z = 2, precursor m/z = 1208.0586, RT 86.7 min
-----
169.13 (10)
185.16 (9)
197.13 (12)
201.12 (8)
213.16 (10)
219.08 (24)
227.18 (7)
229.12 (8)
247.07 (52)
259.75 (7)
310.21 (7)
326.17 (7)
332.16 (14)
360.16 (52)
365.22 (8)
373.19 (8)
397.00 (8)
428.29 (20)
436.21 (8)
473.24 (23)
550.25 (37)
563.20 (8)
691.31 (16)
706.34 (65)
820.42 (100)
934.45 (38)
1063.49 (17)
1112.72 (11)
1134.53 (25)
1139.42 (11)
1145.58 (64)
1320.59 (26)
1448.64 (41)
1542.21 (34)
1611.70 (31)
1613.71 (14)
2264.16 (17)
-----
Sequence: DMLIAM[Oxidation]LYQDAAELDGVNSSDK
Est. probability: 0.99
Mods: oxidation on M6 | Formula: C101H163N25O39S2 | Matched intensity: 57% | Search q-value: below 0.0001 | From protein: FTR1 family iron permease (FUT82_07540, A0A0B7H0Z9) | Residues: 125-146 | Observed mass: 2414.103 Da | Order taken from the database: D1-M2, A5-M6, D10-A11, L14-D15, G16-V17, S19-K22
Peak labels: 436.21 y4, 550.25 y5, 706.34 y7, 934.45 y9, 1063.49 y10, 1134.53 y11, 1320.59 y13, 1448.64 y14, 1611.70 y15, 247.07 b2, 360.16 b3, 473.24 b4, 691.31 b6, 219.08 a2, 332.16 a3, 201.12 int(LD-CO), 227.18 int(LI), 229.12 int(LD)

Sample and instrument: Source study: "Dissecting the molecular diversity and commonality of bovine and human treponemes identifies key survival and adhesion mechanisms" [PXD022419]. Sample conditions: organism: Treponema phagedenis; material: cell pellet. The digesting enzyme was trypsin. The data come from Q Exactive.